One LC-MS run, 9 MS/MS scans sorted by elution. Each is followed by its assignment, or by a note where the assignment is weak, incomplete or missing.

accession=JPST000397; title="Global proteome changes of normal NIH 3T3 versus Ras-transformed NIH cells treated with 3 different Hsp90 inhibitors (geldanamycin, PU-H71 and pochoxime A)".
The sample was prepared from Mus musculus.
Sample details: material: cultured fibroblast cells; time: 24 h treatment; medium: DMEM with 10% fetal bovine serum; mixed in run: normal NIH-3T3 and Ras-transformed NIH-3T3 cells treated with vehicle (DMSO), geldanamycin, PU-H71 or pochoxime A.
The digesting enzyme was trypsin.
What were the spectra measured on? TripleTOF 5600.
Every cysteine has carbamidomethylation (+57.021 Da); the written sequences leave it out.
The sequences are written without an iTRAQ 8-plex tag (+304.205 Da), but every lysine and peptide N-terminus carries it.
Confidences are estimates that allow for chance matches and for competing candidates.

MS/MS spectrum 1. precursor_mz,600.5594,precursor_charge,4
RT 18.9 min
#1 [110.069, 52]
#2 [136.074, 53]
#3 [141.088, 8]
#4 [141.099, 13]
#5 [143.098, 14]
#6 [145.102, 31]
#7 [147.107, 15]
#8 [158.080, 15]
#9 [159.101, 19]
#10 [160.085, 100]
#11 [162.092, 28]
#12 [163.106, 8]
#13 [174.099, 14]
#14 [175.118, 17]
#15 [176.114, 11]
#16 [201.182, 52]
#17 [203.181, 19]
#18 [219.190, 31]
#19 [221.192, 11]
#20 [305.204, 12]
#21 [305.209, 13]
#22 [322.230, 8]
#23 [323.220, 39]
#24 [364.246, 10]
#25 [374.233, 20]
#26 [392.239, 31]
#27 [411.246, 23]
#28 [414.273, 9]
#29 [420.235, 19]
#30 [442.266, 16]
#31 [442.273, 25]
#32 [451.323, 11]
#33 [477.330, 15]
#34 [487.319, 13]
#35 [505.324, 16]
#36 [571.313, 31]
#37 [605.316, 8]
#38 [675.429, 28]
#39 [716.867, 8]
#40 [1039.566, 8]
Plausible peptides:
- HELQANCYEEVKDR (60%)
Matched peaks:
110.069,imm H
136.074,imm Y
175.118,y1
414.273,a1
442.273,b1
571.313,b2

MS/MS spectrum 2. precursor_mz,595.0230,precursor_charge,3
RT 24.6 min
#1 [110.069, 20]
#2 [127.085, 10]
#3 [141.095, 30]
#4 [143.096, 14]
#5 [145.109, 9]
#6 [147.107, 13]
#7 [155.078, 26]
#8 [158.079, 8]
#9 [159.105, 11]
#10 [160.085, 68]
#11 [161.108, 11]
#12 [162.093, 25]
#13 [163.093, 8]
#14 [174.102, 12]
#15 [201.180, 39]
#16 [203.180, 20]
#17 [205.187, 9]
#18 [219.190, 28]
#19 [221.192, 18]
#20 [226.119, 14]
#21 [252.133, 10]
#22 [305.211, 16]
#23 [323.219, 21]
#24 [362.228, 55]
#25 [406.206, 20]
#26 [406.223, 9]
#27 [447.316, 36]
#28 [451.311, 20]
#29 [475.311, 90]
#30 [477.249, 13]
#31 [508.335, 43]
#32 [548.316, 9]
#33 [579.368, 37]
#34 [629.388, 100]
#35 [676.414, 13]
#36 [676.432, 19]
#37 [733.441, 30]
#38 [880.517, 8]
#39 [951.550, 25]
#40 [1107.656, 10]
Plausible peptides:
- GLPGPPGAVGPAGK (99%)
Matched peaks:
127.085,PG-CO internal
155.078,PG internal
226.119,PGA internal
252.133,PGP internal
305.211,intact tag
362.228,b1
406.206,PGPPG internal
447.316,a2
451.311,y1
475.311,b2
508.335,y2
579.368,y3
629.388,b4
676.432,y4
733.441,y5
880.517,b7
951.550,b8
1107.656,b10

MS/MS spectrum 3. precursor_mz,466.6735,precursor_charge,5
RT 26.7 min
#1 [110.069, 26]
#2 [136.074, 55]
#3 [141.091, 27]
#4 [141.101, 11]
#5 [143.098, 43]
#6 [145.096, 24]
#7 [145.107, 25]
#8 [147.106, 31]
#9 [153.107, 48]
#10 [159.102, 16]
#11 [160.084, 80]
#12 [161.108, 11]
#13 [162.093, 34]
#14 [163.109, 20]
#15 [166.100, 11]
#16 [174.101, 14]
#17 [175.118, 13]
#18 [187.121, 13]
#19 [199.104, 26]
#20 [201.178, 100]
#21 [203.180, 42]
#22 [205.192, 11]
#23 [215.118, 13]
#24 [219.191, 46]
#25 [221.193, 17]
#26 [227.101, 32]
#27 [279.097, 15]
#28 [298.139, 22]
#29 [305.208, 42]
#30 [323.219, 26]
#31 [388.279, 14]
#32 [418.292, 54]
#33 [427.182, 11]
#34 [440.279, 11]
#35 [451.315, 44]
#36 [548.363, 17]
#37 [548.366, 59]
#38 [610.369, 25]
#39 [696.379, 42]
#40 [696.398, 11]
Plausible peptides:
- IYDLNKPEAEPK (90%)
Matched peaks:
136.074,imm Y
298.139,PEA internal
418.292,b1
427.182,PEAE internal
451.315,y1
548.366,y2
696.379,b3

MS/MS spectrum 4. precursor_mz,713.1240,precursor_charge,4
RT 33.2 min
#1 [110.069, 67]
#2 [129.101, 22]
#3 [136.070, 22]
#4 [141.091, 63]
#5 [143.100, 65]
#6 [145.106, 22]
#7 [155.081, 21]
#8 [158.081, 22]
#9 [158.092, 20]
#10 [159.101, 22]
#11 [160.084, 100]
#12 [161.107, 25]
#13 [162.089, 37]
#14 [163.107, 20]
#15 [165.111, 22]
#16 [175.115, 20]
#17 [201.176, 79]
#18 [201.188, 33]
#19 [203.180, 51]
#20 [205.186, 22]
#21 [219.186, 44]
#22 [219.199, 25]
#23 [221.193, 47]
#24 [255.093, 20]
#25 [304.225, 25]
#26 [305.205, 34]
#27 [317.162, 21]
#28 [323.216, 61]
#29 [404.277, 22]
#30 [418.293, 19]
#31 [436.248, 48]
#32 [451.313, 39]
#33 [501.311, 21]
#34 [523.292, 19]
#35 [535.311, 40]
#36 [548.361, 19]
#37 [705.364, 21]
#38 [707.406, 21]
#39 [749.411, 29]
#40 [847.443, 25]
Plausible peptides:
- MVVNEGADGGQSVYHIHLHVLGGR (60%)
Matched peaks:
110.069,imm H
158.092,y1-NH3
175.115,y1
436.248,b1
501.311,y5
535.311,b2

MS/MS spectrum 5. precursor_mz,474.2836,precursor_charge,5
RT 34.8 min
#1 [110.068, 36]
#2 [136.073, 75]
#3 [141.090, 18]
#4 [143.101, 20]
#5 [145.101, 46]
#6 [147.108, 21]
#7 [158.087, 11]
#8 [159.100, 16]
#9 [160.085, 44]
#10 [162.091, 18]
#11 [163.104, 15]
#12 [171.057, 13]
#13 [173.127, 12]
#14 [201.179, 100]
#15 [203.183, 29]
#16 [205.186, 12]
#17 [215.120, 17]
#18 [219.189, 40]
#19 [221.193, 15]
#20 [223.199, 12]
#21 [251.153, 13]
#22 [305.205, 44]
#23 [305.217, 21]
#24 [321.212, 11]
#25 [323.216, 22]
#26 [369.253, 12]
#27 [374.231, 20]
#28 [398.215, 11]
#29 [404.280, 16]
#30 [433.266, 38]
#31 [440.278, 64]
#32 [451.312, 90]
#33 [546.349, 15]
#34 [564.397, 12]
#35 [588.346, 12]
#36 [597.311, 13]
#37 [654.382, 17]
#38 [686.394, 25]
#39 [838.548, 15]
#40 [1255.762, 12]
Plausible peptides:
- KTVTAM(ox)DVVYALK (90%)
Matched peaks:
451.312,y1
546.349,b5-H2O 2+
564.397,y2
686.394,b7 2+
838.548,b2

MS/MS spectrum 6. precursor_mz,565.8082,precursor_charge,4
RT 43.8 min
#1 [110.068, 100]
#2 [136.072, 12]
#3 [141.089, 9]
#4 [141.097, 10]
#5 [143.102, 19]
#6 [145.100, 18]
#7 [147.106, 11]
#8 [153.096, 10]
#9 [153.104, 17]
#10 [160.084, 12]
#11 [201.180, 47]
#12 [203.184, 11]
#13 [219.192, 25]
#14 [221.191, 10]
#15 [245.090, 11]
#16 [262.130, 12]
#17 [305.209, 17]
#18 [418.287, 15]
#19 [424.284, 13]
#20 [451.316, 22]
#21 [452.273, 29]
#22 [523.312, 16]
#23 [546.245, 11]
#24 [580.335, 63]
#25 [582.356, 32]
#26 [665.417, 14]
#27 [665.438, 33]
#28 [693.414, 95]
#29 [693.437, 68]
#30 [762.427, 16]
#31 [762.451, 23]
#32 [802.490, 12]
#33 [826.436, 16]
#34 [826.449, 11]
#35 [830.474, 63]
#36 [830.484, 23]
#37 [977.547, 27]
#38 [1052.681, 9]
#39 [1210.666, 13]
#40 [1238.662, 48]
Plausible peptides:
- FAGLHFFNPVPM(ox)MK (95%)
Matched peaks:
305.209,intact tag
424.284,a1
451.316,y1
452.273,b1
523.312,b2
546.245,HFFN internal
580.335,b3
582.356,y2
693.414,b4
762.451,y4-CH4SO
802.490,a5
826.449,y4
830.484,b5
977.547,b6
1210.666,a8
1238.662,b8

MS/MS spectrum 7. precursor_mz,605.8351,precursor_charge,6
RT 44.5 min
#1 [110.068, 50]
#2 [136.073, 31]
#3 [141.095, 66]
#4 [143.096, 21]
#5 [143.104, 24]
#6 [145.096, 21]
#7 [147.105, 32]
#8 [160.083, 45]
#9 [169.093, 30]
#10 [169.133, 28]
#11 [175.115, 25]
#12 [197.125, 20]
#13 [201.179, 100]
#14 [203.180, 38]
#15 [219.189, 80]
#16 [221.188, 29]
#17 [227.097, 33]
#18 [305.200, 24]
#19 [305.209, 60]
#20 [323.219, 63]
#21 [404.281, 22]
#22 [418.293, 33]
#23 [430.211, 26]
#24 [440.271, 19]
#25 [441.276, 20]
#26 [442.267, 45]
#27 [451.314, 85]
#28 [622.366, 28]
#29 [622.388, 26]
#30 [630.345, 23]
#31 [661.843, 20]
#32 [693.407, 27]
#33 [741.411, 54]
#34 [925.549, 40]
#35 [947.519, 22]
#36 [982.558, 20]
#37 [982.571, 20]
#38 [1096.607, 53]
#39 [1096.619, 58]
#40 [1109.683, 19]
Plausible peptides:
- HIADLAGNPEVILPVPAFNVINGGSHAGNK (90%)
Matched peaks:
110.068,imm H
305.209,intact tag
442.267,b1
451.314,y1
622.388,y3
661.843,b10 2+
693.407,y4
741.411,b4
925.549,b6
982.558,b7
1096.607,b8

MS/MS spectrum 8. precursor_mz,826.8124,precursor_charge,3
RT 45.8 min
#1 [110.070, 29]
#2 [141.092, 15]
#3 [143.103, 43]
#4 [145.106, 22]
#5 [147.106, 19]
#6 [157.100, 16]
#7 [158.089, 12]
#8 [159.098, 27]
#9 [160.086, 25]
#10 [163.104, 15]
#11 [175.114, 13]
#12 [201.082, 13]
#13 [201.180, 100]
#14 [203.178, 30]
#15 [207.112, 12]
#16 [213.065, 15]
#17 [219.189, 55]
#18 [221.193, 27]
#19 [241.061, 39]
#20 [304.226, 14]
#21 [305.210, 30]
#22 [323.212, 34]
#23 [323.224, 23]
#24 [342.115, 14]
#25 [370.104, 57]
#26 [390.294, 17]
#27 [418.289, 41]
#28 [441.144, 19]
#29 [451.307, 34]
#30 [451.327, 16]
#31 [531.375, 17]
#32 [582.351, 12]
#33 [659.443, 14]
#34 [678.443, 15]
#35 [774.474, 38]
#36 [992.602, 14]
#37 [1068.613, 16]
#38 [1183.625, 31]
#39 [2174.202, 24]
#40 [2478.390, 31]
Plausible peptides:
- LLQDFFNGKELNK (99%)
Matched peaks:
418.289,b1
451.327,y1
531.375,b2
659.443,b3
678.443,y3
774.474,b4
1068.613,b6

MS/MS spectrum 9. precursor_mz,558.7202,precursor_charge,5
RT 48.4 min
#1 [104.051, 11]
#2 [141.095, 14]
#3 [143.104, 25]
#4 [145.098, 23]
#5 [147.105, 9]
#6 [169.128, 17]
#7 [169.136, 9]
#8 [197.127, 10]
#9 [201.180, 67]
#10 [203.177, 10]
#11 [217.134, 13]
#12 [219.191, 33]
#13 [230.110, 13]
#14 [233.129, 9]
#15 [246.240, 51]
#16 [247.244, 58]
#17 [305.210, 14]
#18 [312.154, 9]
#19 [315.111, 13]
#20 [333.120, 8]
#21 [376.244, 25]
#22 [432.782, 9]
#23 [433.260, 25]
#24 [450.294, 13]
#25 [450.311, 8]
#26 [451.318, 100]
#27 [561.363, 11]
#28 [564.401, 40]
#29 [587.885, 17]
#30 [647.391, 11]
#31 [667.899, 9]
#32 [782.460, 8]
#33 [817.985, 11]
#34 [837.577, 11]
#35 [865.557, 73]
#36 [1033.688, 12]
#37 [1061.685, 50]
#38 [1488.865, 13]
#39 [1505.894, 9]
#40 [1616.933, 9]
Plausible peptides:
- AGKPVICATQMLESMIK (99%)
Matched peaks:
104.051,imm M
197.127,PV internal
230.110,TQ internal
305.210,intact tag
315.111,CAT-H2O internal
333.120,CAT internal
376.244,b1
433.260,b2
451.318,y1
564.401,y2
587.885,b6 2+
667.899,b7 2+
782.460,y4
817.985,b10 2+
837.577,a3
865.557,b3
1033.688,a5
1061.685,b5
1488.865,b9-H2O
1616.933,b10-H2O